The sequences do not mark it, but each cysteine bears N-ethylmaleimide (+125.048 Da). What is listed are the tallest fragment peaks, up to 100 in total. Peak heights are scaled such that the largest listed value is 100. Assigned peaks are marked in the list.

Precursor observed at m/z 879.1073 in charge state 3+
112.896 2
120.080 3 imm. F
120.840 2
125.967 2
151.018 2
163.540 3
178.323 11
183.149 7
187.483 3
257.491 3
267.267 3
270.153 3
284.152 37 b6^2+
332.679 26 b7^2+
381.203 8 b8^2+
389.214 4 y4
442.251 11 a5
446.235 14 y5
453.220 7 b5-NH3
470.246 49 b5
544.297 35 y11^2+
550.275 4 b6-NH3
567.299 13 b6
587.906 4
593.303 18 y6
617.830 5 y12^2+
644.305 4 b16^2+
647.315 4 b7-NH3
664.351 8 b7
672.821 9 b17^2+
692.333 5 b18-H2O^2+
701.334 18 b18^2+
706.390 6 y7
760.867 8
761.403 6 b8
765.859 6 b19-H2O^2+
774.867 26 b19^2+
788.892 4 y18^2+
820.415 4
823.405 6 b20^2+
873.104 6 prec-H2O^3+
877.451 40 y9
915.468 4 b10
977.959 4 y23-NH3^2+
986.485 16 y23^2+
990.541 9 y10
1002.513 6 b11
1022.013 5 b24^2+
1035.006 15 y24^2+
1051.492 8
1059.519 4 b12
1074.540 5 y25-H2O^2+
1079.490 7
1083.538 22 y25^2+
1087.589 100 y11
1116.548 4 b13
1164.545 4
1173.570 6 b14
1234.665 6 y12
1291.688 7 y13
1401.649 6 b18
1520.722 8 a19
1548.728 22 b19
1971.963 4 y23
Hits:
* QRGGAPPPPGSGGGGGGGFPIGNIFGGGQK, probability 0.99
Calculated monoisotopic mass: 2634.3051 Da
Precursor mass error: -1.9 ppm
Bond coverage: 19 of 29
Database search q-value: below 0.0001
From protein: BY PROTMAP: gi|472585379|gb|EMS22933.1| heat shock protein/chaperonin [Rhodosporidium toruloides NP11] gi|647399511|emb|CDR44349.1| RHTO0S09e02938g1_1 [Rhodosporidium toruloides] (FGENESH: predicted gene_11.224, A0A0K3CMG5)
Protein positions: 56-85
Peptide ends: one end was not made by the enzyme

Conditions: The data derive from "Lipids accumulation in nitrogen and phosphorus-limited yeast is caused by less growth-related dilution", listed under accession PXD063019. Species listed for the study: Yarrowia lipolytica and Rhodotorula toruloides. Recorded for this sample: strain: IFO0880; material: cells; method: label-free data-dependent acquisition, Orbitrap Fusion Lumos. The proteins had been digested by trypsin. These are HCD spectra.